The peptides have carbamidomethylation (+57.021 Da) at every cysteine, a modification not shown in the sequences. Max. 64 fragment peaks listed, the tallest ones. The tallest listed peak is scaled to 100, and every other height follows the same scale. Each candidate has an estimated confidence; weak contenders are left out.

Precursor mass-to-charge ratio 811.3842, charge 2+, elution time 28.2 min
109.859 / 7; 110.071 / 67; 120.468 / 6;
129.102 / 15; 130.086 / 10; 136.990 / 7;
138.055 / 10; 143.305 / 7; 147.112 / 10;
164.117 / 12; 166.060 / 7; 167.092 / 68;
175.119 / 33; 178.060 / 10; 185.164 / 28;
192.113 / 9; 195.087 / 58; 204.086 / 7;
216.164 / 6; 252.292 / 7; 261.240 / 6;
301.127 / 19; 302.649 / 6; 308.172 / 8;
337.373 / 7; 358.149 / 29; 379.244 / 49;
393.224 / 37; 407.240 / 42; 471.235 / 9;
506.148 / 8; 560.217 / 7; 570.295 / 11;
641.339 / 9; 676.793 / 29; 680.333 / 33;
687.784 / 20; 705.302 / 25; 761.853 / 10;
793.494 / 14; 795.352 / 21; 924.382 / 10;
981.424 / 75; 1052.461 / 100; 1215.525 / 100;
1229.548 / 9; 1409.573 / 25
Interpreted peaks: 110.071 immonium H; 167.092 GH-28 internal; 175.119 y1; 185.164 a2; 195.087 GH internal; 301.127 HY internal; 308.172 IGH internal; 358.149 GHY internal; 379.244 a4; 393.224 y3; 407.240 b4; 471.235 IGHY internal; 570.295 b5; 641.339 b6; 676.793 y12^2; 680.333 y6; 705.302 y13^2; 761.853 y14^2; 795.352 y7; 981.424 y9; 1052.461 y10; 1215.525 y11; 1229.548 b12
Match: VIGHYAGEDATDAFR
Estimated probability: 0.99
Elemental formula: C71H104N20O24
Monoisotopic mass: 1620.7532 Da
Share of listed intensity explained: 79%
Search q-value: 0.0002
Protein: Acyl-CoA 6-desaturase (FADS2, O95864)
Protein's organism: Homo sapiens
Order not shown by the fragments: G7-E8, A10-D12, A13-F14

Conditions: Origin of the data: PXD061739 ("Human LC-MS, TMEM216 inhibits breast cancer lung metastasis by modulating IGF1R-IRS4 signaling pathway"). The sample was prepared from Homo sapiens. Sample conditions: strain: 293FT; material: cells; genotype: Flag-TMEM216 expression; treatment: Flag pull-down, bait TMEM216; extract: anti-Flag affinity eluate, SDS-PAGE gel band. Proteins were digested with trypsin. Tandem mass spectra were obtained on Q Exactive by means of HCD fragmentation.